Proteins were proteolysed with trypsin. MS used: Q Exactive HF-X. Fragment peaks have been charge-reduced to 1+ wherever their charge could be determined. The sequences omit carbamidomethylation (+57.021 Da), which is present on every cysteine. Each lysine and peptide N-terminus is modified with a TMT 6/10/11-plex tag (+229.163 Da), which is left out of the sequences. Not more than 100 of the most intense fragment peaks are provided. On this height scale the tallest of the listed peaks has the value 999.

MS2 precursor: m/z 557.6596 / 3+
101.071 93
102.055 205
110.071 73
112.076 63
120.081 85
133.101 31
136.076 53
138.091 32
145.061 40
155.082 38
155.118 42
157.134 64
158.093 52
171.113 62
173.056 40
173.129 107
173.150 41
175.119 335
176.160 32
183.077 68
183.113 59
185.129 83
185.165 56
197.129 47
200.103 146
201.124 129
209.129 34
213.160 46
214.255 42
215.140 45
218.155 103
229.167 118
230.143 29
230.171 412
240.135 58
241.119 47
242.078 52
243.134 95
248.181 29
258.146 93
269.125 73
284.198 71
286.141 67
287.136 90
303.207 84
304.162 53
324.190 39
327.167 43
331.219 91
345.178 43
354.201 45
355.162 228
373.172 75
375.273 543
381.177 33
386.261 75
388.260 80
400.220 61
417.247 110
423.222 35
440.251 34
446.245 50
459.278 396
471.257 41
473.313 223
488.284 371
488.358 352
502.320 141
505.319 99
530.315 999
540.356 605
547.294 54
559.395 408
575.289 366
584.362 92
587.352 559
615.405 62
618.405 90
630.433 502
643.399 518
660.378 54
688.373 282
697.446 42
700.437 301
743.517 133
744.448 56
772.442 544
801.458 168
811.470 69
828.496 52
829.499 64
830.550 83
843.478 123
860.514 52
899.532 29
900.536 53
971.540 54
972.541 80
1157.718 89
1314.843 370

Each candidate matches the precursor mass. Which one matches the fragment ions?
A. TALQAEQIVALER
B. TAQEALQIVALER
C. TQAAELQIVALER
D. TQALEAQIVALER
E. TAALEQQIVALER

It's D: TQALEAQIVALER.

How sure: 0.99
Identified fragments:
- 175.119: y1
- 304.162: y2
- 417.247: y3
- 209.129: y3++
- 488.284: y4
- 587.352: y5
- 700.437: y6
- 828.496: y7
- 899.532: y8
- 331.219: b1
- 459.278: b2
- 530.315: b3
- 643.399: b4
- 772.442: b5
- 843.478: b6
- 971.540: b7
- 158.093: y1-NH3
- 287.136: y2-NH3
- 400.220: y3-NH3
- 471.257: y4-NH3
- 811.470: y7-NH3
- 502.320: a3
- 615.405: a4
- 744.448: a5
- 284.198: internal-IVA
- 101.071: Imm-Q
- 102.055: Imm-E
- 230.171: tag ion